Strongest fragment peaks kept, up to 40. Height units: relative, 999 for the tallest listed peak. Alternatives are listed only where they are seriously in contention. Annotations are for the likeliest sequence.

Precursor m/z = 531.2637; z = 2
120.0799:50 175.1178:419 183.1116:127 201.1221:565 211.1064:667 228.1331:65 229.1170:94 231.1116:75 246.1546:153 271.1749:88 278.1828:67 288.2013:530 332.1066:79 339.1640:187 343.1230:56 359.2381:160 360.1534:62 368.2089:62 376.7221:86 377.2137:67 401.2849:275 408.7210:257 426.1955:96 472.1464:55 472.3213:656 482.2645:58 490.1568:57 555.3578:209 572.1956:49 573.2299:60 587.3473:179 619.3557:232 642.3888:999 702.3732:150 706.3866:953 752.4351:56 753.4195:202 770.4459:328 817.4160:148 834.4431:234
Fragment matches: 175.1178 y(1) +R | 246.1546 y(2) +A | 359.2381 y(3) +I | 472.3213 y(4) +L | 587.3473 y(5) +D | 702.3732 y(6) +D | 360.1534 b(3) +[-17.0265]-QFT | 343.1230 b(3)-NH3 | 572.1956 b(5)-H2O | 231.1116 a(2) | 332.1066 internal-TDD | 120.0799 imm(F)
Top hit: [-17.0265]-QFTDDLIAR [near certain]
Modified residues: cyclisation to pyroglutamate on the N-terminus | Mass error: -5.7 ppm | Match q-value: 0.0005 | Observed mass: 1060.513 Da | Residues whose order the peaks leave open: Q1-T3

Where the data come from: Digestion was done with trypsin. The instrument was Orbitrap Fusion Lumos, and the fragmentation method was HCD.